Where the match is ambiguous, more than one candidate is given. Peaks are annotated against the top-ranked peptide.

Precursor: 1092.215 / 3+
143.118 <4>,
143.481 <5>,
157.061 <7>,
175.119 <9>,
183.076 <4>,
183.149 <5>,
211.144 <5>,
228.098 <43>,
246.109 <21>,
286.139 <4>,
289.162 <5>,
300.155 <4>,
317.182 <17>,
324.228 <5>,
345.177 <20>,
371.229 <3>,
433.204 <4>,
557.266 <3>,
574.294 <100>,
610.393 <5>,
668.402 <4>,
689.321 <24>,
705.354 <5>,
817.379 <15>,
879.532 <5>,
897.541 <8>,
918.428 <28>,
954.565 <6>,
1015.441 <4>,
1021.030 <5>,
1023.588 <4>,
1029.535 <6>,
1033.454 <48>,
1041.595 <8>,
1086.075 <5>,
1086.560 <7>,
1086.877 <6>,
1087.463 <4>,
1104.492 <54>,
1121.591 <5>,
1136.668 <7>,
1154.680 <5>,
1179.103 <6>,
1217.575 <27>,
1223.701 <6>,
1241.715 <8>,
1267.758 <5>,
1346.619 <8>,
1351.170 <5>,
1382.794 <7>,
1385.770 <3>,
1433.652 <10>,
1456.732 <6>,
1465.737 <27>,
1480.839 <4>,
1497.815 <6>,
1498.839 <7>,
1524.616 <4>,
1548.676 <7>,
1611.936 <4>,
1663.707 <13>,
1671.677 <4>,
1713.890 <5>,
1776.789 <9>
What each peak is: 175.119 y1 +R, 289.162 y2 +N, 574.294 y5 +PST, 689.321 y6 +D, 817.379 y7 +Q, 918.428 y8 +T, 1033.454 y9 +D, 1104.492 y10 +A, 1217.575 y11 +L, 1346.619 y12 +E, 1433.652 y13 +S, 1548.676 y14 +D, 1663.707 y15 +D, 1776.789 y16 +L, 1465.737 y27(2+), 246.109 b3 +SSA, 345.177 b4 +V, 668.402 b7 +PII, 954.565 b9 +TK[Carbamidomethyl], 1041.595 b10 +S, 1241.715 b12 +TV, 1385.770 b14 +GS, 1498.839 b15 +I, 1611.936 b16 +L, 1029.535 b20(2+), 1086.075 b21(2+) +L, 1121.591 b22(2+) +A, 1179.103 b23(2+) +D, 1351.170 b26(2+) +TQD, 557.266 y5-NH3, 1015.441 y9-H2O, 1087.463 y10-NH3, 1456.732 y27-H2O(2+), 157.061 b2-H2O, 228.098 b3-H2O, 1023.588 b10-H2O, 1223.701 b12-H2O, 1480.839 b15-H2O, 1021.030 b20-NH3(2+), 317.182 a4, 183.149 internal PI-CO, 211.144 internal PI, 286.139 internal PST, 300.155 internal LAD, 324.228 internal PII, 371.229 internal GSIL, 610.393 internal PIITK[Carbamidomethyl]
Interpretation: SSAVPIITK[Carbamidomethyl]STVGSILDDSELADTQDPSTNR (fair)
Observed mass: 3273.623 Da

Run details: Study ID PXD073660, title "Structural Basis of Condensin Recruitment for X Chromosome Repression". Species sampled: Caenorhabditis elegans. Sample conditions: treatment: BS3 cross-linking; dose: 0.5 mM BS3; extract: in-gel trypsin digest of cross-linked bands. Cleavage enzyme: trypsin. Source instrument: Orbitrap Ascend.